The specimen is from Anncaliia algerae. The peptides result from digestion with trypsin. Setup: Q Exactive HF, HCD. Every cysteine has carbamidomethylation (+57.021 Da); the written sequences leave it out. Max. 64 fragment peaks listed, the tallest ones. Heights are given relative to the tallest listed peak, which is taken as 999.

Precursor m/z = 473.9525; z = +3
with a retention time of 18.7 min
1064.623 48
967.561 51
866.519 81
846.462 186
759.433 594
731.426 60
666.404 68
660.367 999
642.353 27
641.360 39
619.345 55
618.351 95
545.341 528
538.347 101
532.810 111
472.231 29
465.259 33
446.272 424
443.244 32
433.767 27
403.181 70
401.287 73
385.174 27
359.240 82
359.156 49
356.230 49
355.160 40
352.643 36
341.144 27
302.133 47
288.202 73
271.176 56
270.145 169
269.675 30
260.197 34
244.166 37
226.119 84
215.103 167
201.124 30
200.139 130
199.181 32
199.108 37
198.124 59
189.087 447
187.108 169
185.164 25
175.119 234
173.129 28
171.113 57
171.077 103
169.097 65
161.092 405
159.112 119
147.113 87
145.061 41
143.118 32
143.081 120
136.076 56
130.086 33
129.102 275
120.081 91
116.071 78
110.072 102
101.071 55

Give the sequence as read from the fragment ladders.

The precursor ion at m/z 473.9525 carries charge 3+, so its neutral mass is 1418.836 Da.

The y-ion series, read from the C-terminus, with a start of 19.018 (water plus a proton):
y1 175.119: +156.101 = R
y2 288.202: +113.083 = L/I
y3 401.287: +113.085 = L/I
y4 538.347: +137.060 = H
y5 666.404: +128.057 = Q
y7 866.519: +200.115 = possibly L/I + S, or T + V
y8 967.561: +101.042 = T
y9 1064.623: +97.062 = P
From the final y ion to the full peptide (MH+): 355.22 = an unread stretch

b series, read from the N-terminus, beginning at a proton (1.007):
b 356.230: +355.223 = an unread stretch
b 641.360: +285.130 = possibly E + R, or V + W

b 641.360 plus y 866.519 differs from the neutral mass plus two protons by 87.03 = S
b 641.360 plus y 666.404 differs from the neutral mass plus two protons by 113.09 = L/I

Partial sequence: [355.223 Da]PTSLQHLLR. Mass does not tell L from I, so L stands for either.

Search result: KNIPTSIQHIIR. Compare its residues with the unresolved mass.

Gap 355.223 -> KNI (355.222)
Whole peptide: calculated 1418.836 Da, measured 1418.836.

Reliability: secure
Explained peaks: imm(Q) at 101.071, imm(H) at 110.072, y1 at 175.119, b2-17 at 226.119, y4^2+ at 269.675, y2-17 at 271.176, y2 at 288.202, b3 at 356.230, y3 at 401.287, y7^2+ at 433.767, y9^2+ at 532.810, y4 at 538.347, b6 at 641.360, y5 at 666.404, y7 at 866.519, y8 at 967.561, y9 at 1064.623